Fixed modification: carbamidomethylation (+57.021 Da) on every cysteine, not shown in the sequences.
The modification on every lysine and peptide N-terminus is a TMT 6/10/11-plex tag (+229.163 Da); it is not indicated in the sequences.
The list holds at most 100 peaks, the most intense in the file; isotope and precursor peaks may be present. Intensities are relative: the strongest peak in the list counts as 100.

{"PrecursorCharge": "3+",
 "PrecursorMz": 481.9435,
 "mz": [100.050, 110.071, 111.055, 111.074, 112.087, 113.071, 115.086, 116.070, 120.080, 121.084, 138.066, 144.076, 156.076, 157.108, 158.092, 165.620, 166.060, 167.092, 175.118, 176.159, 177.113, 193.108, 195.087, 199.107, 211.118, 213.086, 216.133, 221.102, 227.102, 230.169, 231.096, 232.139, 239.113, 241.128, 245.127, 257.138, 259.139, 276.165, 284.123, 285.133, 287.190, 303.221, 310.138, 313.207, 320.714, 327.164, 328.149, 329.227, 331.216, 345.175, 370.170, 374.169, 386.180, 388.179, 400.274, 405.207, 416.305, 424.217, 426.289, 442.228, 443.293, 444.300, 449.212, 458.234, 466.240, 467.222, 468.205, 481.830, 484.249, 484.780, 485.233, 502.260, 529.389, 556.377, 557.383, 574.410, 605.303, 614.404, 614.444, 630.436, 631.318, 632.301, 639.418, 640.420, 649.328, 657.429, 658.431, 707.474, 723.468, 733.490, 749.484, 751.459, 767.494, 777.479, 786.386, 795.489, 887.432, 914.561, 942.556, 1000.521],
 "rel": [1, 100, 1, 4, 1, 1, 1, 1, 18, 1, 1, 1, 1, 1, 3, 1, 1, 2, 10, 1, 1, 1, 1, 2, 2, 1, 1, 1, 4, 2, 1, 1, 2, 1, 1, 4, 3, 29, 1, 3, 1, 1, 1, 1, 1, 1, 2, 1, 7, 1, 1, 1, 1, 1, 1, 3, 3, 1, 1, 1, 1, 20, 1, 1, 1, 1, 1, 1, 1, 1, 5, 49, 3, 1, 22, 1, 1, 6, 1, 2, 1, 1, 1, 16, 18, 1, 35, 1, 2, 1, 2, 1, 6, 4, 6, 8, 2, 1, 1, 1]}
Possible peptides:
* TLITHFPETR: 99%
Elemental formula: C63[13C]4H107N16[15N]O18 | Bond coverage: 9 of 9 | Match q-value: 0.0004 | Order taken from the database: none
Matched peaks:
110.071: imm(H)
111.074: imm(H) iso1
112.087: imm(R-NH3)
120.080: imm(F)
121.084: imm(F) iso1
157.108: y1-H2O
158.092: y1-NH3
175.118: y1
199.107: int PE-CO
211.118: int TH-CO
213.086: int ET-H2O
221.102: int TH-H2O
227.102: int PE
230.169: cleaved tag
231.096: int ET
239.113: int TH
245.127: int FP
257.138: int HF-CO
259.139: y2-NH3
276.165: y2
285.133: int HF
303.221: a1
310.138: int PET-H2O
328.149: int PET
331.216: b1
374.169: int FPE
386.180: int THF
388.179: y3-NH3
405.207: y3
416.305: a2
426.289: b2-H2O
444.300: b2
484.249: y4-H2O
485.233: y4-NH3
502.260: y4
529.389: a3
557.383: b3
630.436: a4
631.318: y5-H2O
632.301: y5-NH3
640.420: b4-H2O
649.328: y5
658.431: b4
767.494: a5
777.479: b5-H2O
786.386: y6
795.489: b5
887.432: y7
914.561: a6
942.556: b6
1000.521: y8

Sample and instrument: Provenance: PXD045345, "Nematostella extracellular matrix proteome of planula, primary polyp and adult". The biological source of the sample is Nematostella vectensis. enzyme=trypsin. Measurements were performed with Q Exactive as the instrument.